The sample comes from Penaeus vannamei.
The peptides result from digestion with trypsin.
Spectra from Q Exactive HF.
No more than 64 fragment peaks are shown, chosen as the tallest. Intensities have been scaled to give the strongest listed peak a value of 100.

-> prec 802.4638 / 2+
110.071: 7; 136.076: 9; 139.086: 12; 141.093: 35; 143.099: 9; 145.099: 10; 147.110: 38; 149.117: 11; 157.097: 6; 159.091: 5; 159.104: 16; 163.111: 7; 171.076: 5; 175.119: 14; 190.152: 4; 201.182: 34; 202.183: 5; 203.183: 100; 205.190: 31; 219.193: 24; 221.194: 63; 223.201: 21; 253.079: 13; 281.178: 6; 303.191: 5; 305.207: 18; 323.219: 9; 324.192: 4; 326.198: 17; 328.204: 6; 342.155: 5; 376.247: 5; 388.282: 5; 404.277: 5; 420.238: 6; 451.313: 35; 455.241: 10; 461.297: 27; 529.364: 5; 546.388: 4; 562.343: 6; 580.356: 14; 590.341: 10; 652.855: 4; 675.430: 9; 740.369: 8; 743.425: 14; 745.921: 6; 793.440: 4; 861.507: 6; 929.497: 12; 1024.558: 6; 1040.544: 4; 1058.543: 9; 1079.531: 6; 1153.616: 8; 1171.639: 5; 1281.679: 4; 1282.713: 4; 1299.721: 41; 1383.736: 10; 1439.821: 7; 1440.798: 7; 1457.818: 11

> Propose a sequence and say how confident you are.
IK[iTRAQ8plex]EWYEK[iTRAQ8plex]
How sure: very high

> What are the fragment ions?
* 451.31 = y1
* 580.36 = y2
* 743.43 = y3
* 929.50 = y4
* 136.08 = Y immonium
* 1058.54 = y5
* 675.43 = b3
* 1153.62 = b6
* 562.34 = y2-H2O
* 861.51 = b4
* 745.92 = y6 2+
* 529.36 = b2-NH3
* 159.09 = W immonium
* 546.39 = b2

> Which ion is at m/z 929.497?
m/z 929.497 is assigned as y4, that is, the last 4 residues (WYEK), charge 1+.

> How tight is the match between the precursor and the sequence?
Computed m/z 802.4688, giving -6.3 ppm error.